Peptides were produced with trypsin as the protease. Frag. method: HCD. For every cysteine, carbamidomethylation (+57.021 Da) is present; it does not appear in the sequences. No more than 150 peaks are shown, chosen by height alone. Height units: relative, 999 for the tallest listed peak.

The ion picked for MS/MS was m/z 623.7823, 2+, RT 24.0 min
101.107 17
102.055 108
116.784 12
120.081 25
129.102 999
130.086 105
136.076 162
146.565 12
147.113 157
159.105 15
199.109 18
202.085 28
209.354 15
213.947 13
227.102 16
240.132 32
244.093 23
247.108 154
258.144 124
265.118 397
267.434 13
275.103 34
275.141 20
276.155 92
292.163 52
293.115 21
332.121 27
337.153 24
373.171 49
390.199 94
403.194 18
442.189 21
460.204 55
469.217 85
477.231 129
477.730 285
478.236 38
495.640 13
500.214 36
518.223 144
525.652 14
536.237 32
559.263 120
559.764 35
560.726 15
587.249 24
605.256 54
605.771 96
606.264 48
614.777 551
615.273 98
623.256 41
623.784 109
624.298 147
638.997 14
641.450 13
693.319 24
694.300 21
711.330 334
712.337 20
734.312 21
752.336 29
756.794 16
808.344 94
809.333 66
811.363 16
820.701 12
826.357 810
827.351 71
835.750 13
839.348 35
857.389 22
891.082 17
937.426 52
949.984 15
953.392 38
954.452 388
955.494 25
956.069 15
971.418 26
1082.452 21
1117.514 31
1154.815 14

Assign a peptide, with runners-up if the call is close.
1. EYKDSFSNEK - firm

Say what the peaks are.
101.107: immonium K
102.055: a(1)
120.081: immonium F
129.102: y(1)-H2O
130.086: y(1)-NH3
136.076: immonium Y
147.113: y(1)
244.093: NE internal
258.144: y(2)-H2O
265.118: a(2)
275.103: b(2)-H2O
276.155: y(2)
292.163: YK internal
293.115: b(2)
373.171: y(3)-NH3
390.199: y(3)
403.194: b(3)-H2O
460.204: y(4)-NH3
469.217: y(8)-NH3²⁺
477.231: y(4)
477.730: y(8)²⁺
478.236: y(8)²⁺ isotope
518.223: b(4)-H2O
536.237: b(4)
559.263: y(9)²⁺
559.764: y(9)²⁺ isotope
605.256: b(5)-H2O
614.777: prec-H2O²⁺
615.273: prec-H2O²⁺ isotope
623.784: prec²⁺
693.319: y(6)-H2O
694.300: y(6)-NH3
711.330: y(6)
712.337: y(6) isotope
808.344: y(7)-H2O
809.333: y(7)-NH3
826.357: y(7)
937.426: y(8)-NH3
953.392: b(8)-H2O
954.452: y(8)
971.418: b(8)
1082.452: b(9)-H2O
1117.514: y(9)